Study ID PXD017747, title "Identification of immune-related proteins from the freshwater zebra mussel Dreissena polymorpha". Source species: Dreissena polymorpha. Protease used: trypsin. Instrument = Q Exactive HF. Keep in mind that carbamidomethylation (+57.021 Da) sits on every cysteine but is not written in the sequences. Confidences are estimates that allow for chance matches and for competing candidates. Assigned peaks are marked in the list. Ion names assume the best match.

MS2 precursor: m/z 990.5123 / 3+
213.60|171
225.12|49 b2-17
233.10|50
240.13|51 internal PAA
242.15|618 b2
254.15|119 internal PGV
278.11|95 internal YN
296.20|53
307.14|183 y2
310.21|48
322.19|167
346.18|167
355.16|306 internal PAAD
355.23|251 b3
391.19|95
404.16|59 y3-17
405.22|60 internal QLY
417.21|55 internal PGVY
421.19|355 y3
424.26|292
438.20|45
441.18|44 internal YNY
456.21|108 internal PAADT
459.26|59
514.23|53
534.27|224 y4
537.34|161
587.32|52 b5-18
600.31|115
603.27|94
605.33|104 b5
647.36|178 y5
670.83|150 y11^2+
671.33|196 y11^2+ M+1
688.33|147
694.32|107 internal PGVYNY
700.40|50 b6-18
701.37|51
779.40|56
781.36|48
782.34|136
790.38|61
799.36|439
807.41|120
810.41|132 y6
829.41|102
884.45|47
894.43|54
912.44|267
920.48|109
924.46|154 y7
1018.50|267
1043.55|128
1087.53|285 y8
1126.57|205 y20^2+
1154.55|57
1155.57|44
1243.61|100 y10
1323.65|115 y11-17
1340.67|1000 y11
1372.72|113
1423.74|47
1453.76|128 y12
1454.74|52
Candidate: LQLYSIPAADTSQQLPGVYNYLINCK
Estimated confidence: 99%
Alternative assignments: nothing close
Chemical formula: C134H209N33O41S | Theoretical neutral mass: 2968.5004 Da | Error: +4.9 ppm | Bond coverage: 14 of 25 | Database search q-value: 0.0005 | Neutral mass: 2968.515 Da | Residues the ladder does not order: L1-Q2, Y4-S5, P7-Q14, G17-V18, C25-K26